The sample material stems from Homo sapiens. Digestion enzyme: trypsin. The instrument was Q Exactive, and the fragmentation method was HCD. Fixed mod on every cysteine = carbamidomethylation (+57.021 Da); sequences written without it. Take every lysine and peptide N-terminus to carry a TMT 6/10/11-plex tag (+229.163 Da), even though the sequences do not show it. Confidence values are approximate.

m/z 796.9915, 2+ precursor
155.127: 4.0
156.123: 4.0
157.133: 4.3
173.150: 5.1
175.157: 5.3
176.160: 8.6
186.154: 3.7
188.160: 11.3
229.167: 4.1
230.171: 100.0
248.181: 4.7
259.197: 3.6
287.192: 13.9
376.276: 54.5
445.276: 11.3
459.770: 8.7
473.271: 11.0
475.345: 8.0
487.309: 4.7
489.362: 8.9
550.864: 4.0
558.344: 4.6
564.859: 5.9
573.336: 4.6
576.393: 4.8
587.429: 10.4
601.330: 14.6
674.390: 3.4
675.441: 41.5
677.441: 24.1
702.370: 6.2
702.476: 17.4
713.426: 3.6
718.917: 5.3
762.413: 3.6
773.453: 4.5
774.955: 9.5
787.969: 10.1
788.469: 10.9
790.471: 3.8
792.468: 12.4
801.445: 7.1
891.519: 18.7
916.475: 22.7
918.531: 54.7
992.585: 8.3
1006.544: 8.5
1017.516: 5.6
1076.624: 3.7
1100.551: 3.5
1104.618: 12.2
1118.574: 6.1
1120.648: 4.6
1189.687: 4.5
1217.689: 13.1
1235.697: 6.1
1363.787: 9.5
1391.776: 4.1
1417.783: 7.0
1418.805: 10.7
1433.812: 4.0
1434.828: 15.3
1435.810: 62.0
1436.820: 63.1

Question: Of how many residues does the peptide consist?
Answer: 7 residues in total.

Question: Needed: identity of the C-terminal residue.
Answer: Lysine, i.e. K.

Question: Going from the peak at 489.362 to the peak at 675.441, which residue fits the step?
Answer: Gap 186.079: tryptophan (W), residue mass 186.079.

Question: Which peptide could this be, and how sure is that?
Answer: KDTDWLK (probable)

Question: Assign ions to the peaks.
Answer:
mz,ion
230.171,cleaved tag
376.276,y1
459.770,b4++
489.362,y2
587.429,b1
675.441,y3
788.469,prec-NH3++
790.471,y4
891.519,y5
918.531,b4
1006.544,y6
1076.624,a5
1104.618,b5
1217.689,b6

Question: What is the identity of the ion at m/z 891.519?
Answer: The ion observed at m/z 891.519 is y5. It represents the last 5 residues (TDWLK), charge 1+.